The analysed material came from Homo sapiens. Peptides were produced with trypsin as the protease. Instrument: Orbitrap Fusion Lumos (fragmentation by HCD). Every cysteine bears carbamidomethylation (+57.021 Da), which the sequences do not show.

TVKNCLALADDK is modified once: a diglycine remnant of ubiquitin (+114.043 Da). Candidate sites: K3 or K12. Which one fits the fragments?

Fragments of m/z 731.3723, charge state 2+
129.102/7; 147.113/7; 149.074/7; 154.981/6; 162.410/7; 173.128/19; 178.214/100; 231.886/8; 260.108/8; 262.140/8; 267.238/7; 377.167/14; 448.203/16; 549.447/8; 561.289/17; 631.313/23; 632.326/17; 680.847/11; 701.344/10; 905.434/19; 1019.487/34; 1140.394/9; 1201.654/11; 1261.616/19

K3 is the modified position, so the peptide reads TVK[GG]NCLALADDK. y5 at 561.289, y6 at 632.326 and y8 at 905.434: consistent with K3, not with K12.

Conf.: very strong
Fragment annotation:
* 1019.487 = y9
* 631.313 = y10²⁺
* 1261.616 = y10
* 905.434 = y8
* 173.128 = a2
* 561.289 = y5
* 632.326 = y6
* 448.203 = y4
* 377.167 = y3
* 680.847 = y11²⁺
* 262.140 = y2
* 129.102 = y1-H2O
* 147.113 = y1